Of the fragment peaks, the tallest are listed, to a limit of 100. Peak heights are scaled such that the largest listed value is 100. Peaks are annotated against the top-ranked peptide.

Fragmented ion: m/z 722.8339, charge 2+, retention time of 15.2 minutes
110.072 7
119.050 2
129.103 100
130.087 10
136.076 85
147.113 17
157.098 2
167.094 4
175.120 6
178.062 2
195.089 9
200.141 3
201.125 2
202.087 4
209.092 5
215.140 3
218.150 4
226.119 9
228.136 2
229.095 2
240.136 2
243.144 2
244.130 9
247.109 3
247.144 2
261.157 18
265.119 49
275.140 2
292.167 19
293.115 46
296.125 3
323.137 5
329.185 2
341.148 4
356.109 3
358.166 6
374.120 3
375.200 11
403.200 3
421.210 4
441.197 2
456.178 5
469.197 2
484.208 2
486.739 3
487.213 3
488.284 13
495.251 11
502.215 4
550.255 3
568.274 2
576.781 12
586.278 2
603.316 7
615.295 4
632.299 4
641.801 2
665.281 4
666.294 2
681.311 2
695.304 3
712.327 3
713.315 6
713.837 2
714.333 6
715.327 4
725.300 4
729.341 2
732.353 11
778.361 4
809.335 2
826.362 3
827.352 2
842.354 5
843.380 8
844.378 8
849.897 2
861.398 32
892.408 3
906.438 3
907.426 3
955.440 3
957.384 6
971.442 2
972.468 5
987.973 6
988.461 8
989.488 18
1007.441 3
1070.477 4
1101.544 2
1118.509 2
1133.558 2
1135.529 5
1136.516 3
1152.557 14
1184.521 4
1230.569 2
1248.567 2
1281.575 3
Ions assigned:
147.11 y(1)
261.16 y(2)
375.20 y(3)
488.28 y(4)
603.32 y(5)
732.35 y(6)
861.40 y(7)
989.49 y(8)
495.25 y(8)++
1152.56 y(9)
576.78 y(9)++
293.12 b(2)
456.18 b(3)
713.32 b(5)
842.35 b(6)
957.38 b(7)
1070.48 b(8)
1184.52 b(9)
129.10 y(1)-H2O
130.09 y(1)-NH3
243.14 y(2)-H2O
244.13 y(2)-NH3
586.28 y(5)-NH3
715.33 y(6)-NH3
843.38 y(7)-H2O
844.38 y(7)-NH3
972.47 y(8)-NH3
486.74 y(8)-NH3++
1135.53 y(9)-NH3
568.27 y(9)-NH3++
632.30 y(10)-H2O++
695.30 b(5)-H2O
265.12 a(2)
713.84 precursor-H2O++
200.14 int(LN-CO)
228.14 int(LN)
229.10 int(NN)
292.17 int(YK)
356.11 int(EED-H2O)
374.12 int(EED)
403.20 int(EYK-H2O)
421.21 int(EYK)
502.22 int(KEED)
550.26 int(EYKE)
136.08 imm Y
Interpretation: YEYKEEDLNNK
Estimated probability: 0.99
Molecular formula: C63H93N15O24
Calculated monoisotopic mass: 1443.6518 Da
Share of listed intensity explained: 76%
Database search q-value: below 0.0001
Precursor neutral mass: 1443.653 Da

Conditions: The sample was digested using trypsin. The experiment used HCD for fragmentation.